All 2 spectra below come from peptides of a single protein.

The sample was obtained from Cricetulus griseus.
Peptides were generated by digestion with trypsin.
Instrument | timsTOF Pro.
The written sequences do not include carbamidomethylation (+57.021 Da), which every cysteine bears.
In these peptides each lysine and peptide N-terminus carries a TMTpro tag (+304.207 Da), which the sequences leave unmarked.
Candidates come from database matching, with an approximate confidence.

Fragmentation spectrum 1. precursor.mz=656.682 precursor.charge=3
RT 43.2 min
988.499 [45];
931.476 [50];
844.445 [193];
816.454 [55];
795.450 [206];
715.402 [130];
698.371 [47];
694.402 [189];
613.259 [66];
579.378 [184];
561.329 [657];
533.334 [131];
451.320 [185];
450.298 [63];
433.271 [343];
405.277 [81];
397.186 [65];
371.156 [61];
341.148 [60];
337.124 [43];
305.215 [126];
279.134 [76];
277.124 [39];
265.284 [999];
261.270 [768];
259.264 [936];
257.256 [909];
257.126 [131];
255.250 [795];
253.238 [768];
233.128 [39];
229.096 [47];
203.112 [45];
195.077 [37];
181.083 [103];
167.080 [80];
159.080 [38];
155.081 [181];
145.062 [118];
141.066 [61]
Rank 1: QQPGESGGQTDQK
Confidence: 99%
Next best: nothing close
Fragment annotation:
988.499 [45] b7;
931.476 [50] b6;
844.445 [193] b5;
816.454 [55] a5;
795.450 [206] y4;
715.402 [130] b4;
698.371 [47] b4-NH3;
694.402 [189] y3;
613.259 [66] unknown;
579.378 [184] y2;
561.329 [657] b2;
533.334 [131] a2;
451.320 [185] y1;
450.298 [63] unknown;
433.271 [343] b1;
405.277 [81] a1;
397.186 [65] unknown;
371.156 [61] PGES internal;
341.148 [60] unknown;
337.124 [43] unknown;
305.215 [126] cleaved tag;
279.134 [76] unknown;
277.124 [39] unknown;
265.284 [999] unknown;
261.270 [768] unknown;
259.264 [936] unknown;
257.256 [909] unknown;
257.126 [131] unknown;
255.250 [795] unknown;
253.238 [768] unknown;
233.128 [39] unknown;
229.096 [47] unknown;
203.112 [45] unknown;
195.077 [37] unknown;
181.083 [103] unknown;
167.080 [80] unknown;
159.080 [38] unknown;
155.081 [181] unknown;
145.062 [118] unknown;
141.066 [61] unknown

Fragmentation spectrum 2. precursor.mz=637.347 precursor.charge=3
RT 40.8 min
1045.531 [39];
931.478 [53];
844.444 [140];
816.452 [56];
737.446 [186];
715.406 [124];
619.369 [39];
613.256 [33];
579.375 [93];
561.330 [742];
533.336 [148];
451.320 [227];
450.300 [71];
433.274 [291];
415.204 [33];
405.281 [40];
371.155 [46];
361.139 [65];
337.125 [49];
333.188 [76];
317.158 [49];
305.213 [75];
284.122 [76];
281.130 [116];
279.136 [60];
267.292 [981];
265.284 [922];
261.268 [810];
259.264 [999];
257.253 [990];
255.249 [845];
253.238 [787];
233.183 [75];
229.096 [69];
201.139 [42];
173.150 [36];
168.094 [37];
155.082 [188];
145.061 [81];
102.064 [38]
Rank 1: QQPGESGGQTGQK
Confidence: 99%
Next best: nothing close
Fragment annotation:
1045.531 [39] b8;
931.478 [53] b6;
844.444 [140] b5;
816.452 [56] a5;
737.446 [186] y4;
715.406 [124] b4;
619.369 [39] y3-NH3;
613.256 [33] unknown;
579.375 [93] y2;
561.330 [742] b2;
533.336 [148] a2;
451.320 [227] y1;
450.300 [71] unknown;
433.274 [291] b1;
415.204 [33] unknown;
405.281 [40] a1;
371.155 [46] PGES internal;
361.139 [65] unknown;
337.125 [49] unknown;
333.188 [76] unknown;
317.158 [49] unknown;
305.213 [75] cleaved tag;
284.122 [76] PGE internal;
281.130 [116] unknown;
279.136 [60] unknown;
267.292 [981] unknown;
265.284 [922] unknown;
261.268 [810] unknown;
259.264 [999] unknown;
257.253 [990] unknown;
255.249 [845] unknown;
253.238 [787] unknown;
233.183 [75] unknown;
229.096 [69] unknown;
201.139 [42] unknown;
173.150 [36] unknown;
168.094 [37] unknown;
155.082 [188] unknown;
145.061 [81] unknown;
102.064 [38] unknown

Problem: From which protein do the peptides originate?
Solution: Trans-Golgi network integral membrane protein 2 (Tgoln2, A0A9J7GGY1).

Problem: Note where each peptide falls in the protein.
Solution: QQPGESGGQTDQK (213-225), QQPGESGGQTGQK (265-277).

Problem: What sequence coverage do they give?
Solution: The peptides cover 26 of the 624 residues, i.e. 4%.